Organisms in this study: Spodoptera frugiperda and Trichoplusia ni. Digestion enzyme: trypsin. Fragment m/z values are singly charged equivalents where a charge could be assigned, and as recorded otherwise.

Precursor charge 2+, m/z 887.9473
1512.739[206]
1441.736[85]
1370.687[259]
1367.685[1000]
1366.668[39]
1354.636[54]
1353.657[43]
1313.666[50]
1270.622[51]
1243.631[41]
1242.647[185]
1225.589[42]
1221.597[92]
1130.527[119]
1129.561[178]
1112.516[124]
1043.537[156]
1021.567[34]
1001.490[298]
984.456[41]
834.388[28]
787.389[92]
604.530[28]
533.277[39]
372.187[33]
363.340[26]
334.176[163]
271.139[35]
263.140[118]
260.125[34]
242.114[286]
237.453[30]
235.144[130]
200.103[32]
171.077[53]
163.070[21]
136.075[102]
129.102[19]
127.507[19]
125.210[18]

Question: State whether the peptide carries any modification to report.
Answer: No, there is none to report.

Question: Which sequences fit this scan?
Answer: VYAAGALQDVQMRPAAN, probability 0.99

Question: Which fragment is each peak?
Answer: 136.075 imm Y | 200.103 int. AAG | 235.144 a(2) | 263.140 b(2) | 271.139 int. AAGA | 334.176 b(3) | 372.187 y(4) | 533.277 b(6) | 787.389 y(7) | 984.456 y(9)-NH3 | 1001.490 y(9) | 1112.516 y(10)-NH3 | 1129.561 y(10) | 1225.589 y(11)-NH3 | 1242.647 y(11) | 1313.666 y(12) | 1353.657 y(13)-NH3 | 1370.687 y(13) | 1441.736 y(14) | 1512.739 y(15)

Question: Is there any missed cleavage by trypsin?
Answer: Missed cleavages: none.

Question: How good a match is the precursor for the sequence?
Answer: Taking 887.9489 as the calculated m/z, the error equals -1.8 ppm.

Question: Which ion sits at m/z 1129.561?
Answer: m/z 1129.561 represents y(10), namely the last 10 residues (QDVQMRPAAN), charge 1+.